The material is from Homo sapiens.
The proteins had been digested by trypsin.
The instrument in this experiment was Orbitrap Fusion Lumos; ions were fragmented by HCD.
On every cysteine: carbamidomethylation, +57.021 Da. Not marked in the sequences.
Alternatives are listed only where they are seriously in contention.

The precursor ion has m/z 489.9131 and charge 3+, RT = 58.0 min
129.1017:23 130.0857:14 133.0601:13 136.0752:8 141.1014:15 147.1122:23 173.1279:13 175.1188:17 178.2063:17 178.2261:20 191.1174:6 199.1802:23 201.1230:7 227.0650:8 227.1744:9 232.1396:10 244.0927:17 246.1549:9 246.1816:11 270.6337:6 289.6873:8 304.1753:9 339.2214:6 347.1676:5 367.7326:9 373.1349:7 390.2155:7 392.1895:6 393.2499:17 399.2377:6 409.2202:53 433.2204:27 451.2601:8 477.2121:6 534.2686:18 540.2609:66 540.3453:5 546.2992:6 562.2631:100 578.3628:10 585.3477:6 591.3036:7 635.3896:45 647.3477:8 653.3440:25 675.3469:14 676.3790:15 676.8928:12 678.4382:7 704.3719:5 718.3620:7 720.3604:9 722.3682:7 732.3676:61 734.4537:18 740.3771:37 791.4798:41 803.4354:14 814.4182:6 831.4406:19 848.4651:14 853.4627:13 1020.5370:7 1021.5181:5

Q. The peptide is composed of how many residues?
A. The peptide has 11 residues.

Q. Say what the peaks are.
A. 175.1188 -> y1, 246.1549 -> y2, 409.2202 -> y3, 540.2609 -> y4, 270.6337 -> y4++, 653.3440 -> y5, 740.3771 -> y6, 853.4627 -> y7, 244.0927 -> b2, 373.1349 -> b3, 392.1895 -> y3-NH3, 722.3682 -> y6-H2O, 227.0650 -> b2-NH3, 136.0752 -> Imm-Y

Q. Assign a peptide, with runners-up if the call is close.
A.
* DQEK(gg)LSLMYAR (prob. 0.99)